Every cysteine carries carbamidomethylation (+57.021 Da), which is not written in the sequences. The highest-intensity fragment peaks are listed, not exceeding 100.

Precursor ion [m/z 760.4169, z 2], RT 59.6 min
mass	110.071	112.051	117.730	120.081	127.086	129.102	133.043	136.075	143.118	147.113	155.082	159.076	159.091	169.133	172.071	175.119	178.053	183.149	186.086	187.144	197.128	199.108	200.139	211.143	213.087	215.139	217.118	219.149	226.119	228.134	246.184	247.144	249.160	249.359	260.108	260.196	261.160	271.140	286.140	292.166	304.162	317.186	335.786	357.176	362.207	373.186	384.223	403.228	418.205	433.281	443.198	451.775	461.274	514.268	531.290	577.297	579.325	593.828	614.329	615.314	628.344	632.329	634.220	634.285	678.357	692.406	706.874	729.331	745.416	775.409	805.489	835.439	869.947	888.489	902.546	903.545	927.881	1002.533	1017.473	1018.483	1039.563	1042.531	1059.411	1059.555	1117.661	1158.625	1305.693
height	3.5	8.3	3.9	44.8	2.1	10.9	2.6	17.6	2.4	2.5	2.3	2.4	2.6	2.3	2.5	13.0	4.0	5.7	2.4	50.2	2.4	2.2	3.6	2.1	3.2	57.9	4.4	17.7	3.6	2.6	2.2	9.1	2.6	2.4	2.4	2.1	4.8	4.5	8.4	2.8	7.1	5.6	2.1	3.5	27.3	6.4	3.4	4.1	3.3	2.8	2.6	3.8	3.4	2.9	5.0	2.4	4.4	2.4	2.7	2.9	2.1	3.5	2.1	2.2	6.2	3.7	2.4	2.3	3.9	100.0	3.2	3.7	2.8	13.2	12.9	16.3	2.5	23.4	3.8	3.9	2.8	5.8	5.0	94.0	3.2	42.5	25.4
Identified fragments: 175.12 (y1), 304.16 (y2), 403.23 (y3), 531.29 (y4), 678.36 (y5), 775.41 (y6), 888.49 (y7), 1002.53 (y8), 1059.56 (y9), 1158.63 (y10), 1305.69 (y11), 215.14 (b2), 362.21 (b3), 461.27 (b4), 745.42 (b7), 514.27 (y4-17), 1042.53 (y9-17), 197.13 (b2-18), 614.33 (b6-18), 615.31 (b6-17), 187.14 (a2), 433.28 (a4), 172.07 (int(GN)), 183.15 (int(LP-28)), 200.14 (int(NL-28)), 211.14 (int(LP)), 219.15 (int(FV-28)), 228.13 (int(NL)), 247.14 (int(FV)), 261.16 (int(LF)), 271.14 (int(VGN)), 357.18 (int(QVE)), 373.19 (int(PFQ)), 384.22 (int(VGNL)), 418.21 (int(FVGN)), 120.08 (immonium F)
Interpretation: TLFVGNLPFQVER
P(correct): 0.99
PTMs: none
Molecular formula: C71H110N18O19
Calculated mass: 1518.8195 Da
Precursor error: -0.1 ppm
Explained intensity: 75%
Bonds covered: 11 of 12
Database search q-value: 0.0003
Source protein: indole-3-pyruvate monooxygenase (DARMORV10_A06P04130.1, A0A816S046)
Residues: 786-798
Observed mass: 1518.819 Da
Order not shown by the fragments: T1-L2

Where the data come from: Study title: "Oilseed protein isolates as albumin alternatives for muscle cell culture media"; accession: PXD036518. Recorded for this sample: organism: Brassica napus; material: rapeseed protein isolate; extract: alkaline extraction, acid precipitation, soluble at pH 7.2, ultrafiltration 3 kDa. The peptides come from proteins digested with trypsin. Instrument and fragmentation method: Orbitrap Exploris 480, HCD.